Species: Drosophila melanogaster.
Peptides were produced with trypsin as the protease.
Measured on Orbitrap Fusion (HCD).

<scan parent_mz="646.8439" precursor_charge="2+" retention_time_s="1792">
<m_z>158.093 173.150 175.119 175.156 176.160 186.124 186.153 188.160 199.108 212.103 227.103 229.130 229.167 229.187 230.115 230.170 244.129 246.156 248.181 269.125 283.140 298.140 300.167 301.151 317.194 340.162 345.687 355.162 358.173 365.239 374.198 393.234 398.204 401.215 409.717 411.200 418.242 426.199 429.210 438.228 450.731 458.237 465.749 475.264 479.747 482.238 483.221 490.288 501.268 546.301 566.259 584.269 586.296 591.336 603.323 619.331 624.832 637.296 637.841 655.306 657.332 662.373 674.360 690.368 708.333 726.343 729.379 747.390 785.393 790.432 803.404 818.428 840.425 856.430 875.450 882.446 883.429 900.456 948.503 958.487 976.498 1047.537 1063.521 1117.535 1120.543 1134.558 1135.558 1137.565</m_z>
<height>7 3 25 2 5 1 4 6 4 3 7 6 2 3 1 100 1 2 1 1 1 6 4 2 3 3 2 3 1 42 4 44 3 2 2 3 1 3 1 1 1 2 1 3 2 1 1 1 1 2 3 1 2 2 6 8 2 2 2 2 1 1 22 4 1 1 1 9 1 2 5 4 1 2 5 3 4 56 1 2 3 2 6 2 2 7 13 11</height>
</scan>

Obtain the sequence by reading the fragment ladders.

Precursor record: m/z 646.8439 | charge 2+ | neutral mass 1291.673 Da.

Take water plus a proton (19.018) as the start and read the y series from the C-terminus:
y1 175.119: +156.101 = R
y2 246.156: +71.037 = A
y3 317.194: +71.038 = A
y4 418.242: +101.048 = T
y5 475.264: +57.022 = G
y6 546.301: +71.037 = A
y7 603.323: +57.022 = G
y8 674.360: +71.037 = A
y9 803.404: +129.044 = E
y10 900.456: +97.052 = P
What is left from the last y ion to MH+: 392.22 = Y with the terminal +229.16

b series (read from the N-terminus; start 1.007, a proton):
b1 393.234: +392.227 = Y with the terminal +229.16
b2 490.288: +97.054 = P
b3 619.331: +129.043 = E
b4 690.368: +71.037 = A
b5 747.390: +57.022 = G
b6 818.428: +71.038 = A
b7 875.450: +57.022 = G
b8 976.498: +101.048 = T
b9 1047.537: +71.039 = A
The whole peptide (MH+ - H2O) lies 227.13 above the last b ion, matching a mass that would fit A + R, or L/I + N, or Q + V

The peptide comes out as [+229.1629]-YPEAGAGTAAR, calculated mass 1291.672 Da.

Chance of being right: 99%
Peak identities:
175.119	y1
246.156	y2
317.194	y3
418.242	y4
475.264	y5
546.301	y6
603.323	y7
674.360	y8
803.404	y9
900.456	y10
450.731	y10^2
393.234	b1
490.288	b2
619.331	b3
690.368	b4
747.390	b5
818.428	b6
875.450	b7
976.498	b8
1047.537	b9
158.093	y1-NH3
229.130	y2-NH3
300.167	y3-NH3
401.215	y4-NH3
458.237	y5-NH3
586.296	y7-NH3
657.332	y8-NH3
785.393	y9-H2O
882.446	y10-H2O
883.429	y10-NH3
729.379	b5-H2O
958.487	b8-H2O
365.239	a1
591.336	a3
662.373	a4
790.432	a6
948.503	a8
637.841	prec-H2O^2
199.108	int. PE-CO
212.103	int. AGT-H2O
227.103	int. PE
230.115	int. AGT
244.129	int. TAA
298.140	int. PEA
301.151	int. AGTA
355.162	int. PEAG
426.199	int. PEAGA
483.221	int. PEAGAG
230.170	tag ion